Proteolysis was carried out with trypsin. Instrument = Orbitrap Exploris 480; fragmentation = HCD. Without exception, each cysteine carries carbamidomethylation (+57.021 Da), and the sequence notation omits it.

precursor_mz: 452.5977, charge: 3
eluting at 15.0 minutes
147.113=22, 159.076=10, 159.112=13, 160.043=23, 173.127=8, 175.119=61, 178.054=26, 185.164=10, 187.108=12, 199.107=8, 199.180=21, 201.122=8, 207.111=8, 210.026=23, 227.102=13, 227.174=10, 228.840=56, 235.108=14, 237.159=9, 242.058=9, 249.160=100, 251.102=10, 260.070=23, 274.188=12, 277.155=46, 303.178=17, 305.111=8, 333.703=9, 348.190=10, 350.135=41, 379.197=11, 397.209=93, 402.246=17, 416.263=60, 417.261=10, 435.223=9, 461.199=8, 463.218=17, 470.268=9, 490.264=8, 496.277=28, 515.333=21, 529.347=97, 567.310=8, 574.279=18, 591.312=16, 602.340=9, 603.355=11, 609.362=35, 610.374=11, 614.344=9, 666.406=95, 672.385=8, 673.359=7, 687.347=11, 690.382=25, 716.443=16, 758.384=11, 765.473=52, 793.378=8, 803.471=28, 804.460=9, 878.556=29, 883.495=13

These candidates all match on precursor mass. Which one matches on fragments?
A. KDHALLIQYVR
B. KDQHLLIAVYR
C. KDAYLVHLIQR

Final answer: C, KDAYLVHLIQR. Matched b and y ions by option: 3 for A, 2 for B and 11 for C.

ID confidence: 0.99
Interpreted peaks: 175.12 [y1], 227.10 [b2-NH3], 303.18 [y2], 333.70 [y5^2], 348.19 [int. AYL], 350.14 [int. DAY], 416.26 [y3], 461.20 [b4-NH3], 463.22 [int. DAYL], 529.35 [y4], 591.31 [b5], 614.34 [y10^2], 666.41 [y5], 673.36 [b6-NH3], 690.38 [b6], 765.47 [y6], 878.56 [y7]